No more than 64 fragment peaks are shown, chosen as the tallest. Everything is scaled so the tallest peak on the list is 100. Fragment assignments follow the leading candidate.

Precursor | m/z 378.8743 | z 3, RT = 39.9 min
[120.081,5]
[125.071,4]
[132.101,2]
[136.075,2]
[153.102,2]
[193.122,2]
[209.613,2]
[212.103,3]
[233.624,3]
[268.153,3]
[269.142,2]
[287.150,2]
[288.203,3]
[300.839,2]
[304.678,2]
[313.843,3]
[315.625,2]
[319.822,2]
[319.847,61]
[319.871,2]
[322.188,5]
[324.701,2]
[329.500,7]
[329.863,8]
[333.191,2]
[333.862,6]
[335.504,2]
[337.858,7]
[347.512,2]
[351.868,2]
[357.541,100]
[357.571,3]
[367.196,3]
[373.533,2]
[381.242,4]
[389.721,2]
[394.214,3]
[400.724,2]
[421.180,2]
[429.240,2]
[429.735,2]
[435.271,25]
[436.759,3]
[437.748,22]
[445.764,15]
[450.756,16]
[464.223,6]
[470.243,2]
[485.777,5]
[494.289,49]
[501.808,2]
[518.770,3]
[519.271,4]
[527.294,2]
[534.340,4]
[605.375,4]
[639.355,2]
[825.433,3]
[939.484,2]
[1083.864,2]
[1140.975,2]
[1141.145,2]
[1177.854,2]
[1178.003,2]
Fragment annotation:
ion	m/z
y1+ +L	132.101
y2+ +R	288.203
y3+ +F	435.271
y4+ +V	534.340
y5+ +A	605.375
y6++ +R	381.242
y7++ +E	445.764
y8++ +P	494.289
y8+++	329.863
y7-H2O++	436.759
y8-NH3++	485.777
prec-CH4SO+++	357.541
imm(F)	120.081
Best hit: M(ox)PERAVFRL
Match confidence: high, 99%
Modifications: oxidation on M1; Chemical formula: C50H83N15O13S; Mass error: -0.4 ppm; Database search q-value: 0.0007; Observed mass: 1133.601 Da

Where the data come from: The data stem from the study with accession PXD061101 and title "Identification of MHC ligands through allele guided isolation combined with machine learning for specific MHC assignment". Derived from Homo sapiens. No enzymatic digestion preceded the measurement of these peptides. Mass spectrometer Q Exactive, fragmentation HCD.